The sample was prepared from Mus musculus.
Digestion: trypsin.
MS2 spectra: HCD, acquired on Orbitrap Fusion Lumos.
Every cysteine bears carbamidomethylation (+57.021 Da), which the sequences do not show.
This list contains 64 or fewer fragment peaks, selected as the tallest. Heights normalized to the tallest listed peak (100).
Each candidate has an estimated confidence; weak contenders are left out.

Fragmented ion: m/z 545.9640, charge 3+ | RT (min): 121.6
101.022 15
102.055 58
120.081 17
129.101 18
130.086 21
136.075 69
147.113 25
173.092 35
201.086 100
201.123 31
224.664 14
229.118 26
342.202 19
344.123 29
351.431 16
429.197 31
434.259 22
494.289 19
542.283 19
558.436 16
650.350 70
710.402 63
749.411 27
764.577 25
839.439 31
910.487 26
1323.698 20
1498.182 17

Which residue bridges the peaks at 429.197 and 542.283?
The distance between the peaks is 113.086, which fits the residue mass of leucine or isoleucine (L/I), 113.084.

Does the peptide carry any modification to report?
No, none to report.

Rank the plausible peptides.
- AEIDILAAEYISTVK 0.99

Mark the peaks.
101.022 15 unknown
102.055 58 imm E
120.081 17 unknown
129.101 18 y1-H2O
130.086 21 y1-NH3
136.075 69 imm Y
147.113 25 y1
173.092 35 a2
201.086 100 b2
201.123 31 int. IS
224.664 14 unknown
229.118 26 int. ID
342.202 19 int. IDI
344.123 29 unknown
351.431 16 unknown
429.197 31 b4
434.259 22 y4
494.289 19 unknown
542.283 19 b5
558.436 16 unknown
650.350 70 unknown
710.402 63 y6
749.411 27 unknown
764.577 25 unknown
839.439 31 y7
910.487 26 y8
1323.698 20 unknown
1498.182 17 unknown

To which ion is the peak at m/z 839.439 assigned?
The signal at m/z 839.439 is annotated y7: the last 7 residues (EYISTVK), charge 1+.

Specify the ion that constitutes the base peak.
m/z 201.086, ion b2, the first 2 residues (AE), charge 1+.

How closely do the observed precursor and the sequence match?
The error is -4.0 ppm, given a calculated m/z of 545.9662.